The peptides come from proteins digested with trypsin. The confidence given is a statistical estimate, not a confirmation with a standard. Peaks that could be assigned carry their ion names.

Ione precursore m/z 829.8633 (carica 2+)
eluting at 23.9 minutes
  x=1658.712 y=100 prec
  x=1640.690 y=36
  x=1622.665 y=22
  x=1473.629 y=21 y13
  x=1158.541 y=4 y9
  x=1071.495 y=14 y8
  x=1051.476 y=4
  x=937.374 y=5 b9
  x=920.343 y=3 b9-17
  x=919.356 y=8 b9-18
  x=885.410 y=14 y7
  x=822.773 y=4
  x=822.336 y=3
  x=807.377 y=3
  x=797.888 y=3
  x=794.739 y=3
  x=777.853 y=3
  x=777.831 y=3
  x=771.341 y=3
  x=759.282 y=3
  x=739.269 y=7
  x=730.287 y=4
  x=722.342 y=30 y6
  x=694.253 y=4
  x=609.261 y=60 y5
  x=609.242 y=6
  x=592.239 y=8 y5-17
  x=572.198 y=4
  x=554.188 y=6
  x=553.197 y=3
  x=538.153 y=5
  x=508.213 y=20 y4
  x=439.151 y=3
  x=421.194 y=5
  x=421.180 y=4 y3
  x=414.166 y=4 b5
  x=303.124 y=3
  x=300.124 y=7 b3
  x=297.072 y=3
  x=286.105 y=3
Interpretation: ANNGGSSWYITSNC[Carbamidomethyl]K (high)
Theoretical neutral mass: 1657.7155 Da; Share of listed intensity explained: 68%; Bond coverage: 10 of 14; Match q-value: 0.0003; Precursor neutral mass: 1657.712 Da; Termini: one end was not made by the enzyme; Order not shown by the fragments: A1-N2, N13-K15